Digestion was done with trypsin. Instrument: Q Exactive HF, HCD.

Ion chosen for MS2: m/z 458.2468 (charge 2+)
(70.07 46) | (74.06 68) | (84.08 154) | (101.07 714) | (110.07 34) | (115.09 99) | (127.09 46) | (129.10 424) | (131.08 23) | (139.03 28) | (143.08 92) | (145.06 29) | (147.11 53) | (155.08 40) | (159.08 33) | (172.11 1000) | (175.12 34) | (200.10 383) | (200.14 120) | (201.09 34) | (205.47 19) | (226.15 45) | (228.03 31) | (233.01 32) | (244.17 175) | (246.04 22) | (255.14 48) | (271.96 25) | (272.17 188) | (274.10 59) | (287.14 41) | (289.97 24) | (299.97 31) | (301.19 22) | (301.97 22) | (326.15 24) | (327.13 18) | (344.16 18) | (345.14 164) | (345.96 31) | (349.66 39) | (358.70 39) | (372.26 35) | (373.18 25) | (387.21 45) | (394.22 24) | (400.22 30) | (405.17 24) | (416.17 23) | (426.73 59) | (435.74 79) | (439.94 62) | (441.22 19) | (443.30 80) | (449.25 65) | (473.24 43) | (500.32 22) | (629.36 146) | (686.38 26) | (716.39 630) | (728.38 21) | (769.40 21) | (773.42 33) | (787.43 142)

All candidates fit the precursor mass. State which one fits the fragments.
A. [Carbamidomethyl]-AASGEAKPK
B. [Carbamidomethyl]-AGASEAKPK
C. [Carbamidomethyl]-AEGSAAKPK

It is A, [Carbamidomethyl]-AASGEAKPK. The counts of b and y ions that match are 12 for A, 7 for B and 7 for C.

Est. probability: 85%
Annotated peaks:
| m/z | ion |
|---|---|
| 147.11 | y1 |
| 244.17 | y2 |
| 372.26 | y3 |
| 443.30 | y4 |
| 629.36 | y6 |
| 716.39 | y7 |
| 358.70 | y7²⁺ |
| 787.43 | y8 |
| 394.22 | y8²⁺ |
| 200.10 | b2 |
| 287.14 | b3 |
| 344.16 | b4 |
| 129.10 | y1-H2O |
| 226.15 | y2-H2O |
| 326.15 | b4-H2O |
| 101.07 | a1 |
| 172.11 | a2 |
| 449.25 | p-H2O²⁺ |
| 131.08 | int(AS-CO) |
| 145.06 | int(SG) |
| 159.08 | int(AS) |
| 200.14 | int(AK) |
| 201.09 | int(EA) |
| 274.10 | int(SGE) |
| 345.14 | int(ASGE) |
| 70.07 | immonium P |
| 84.08 | immonium K-NH3 |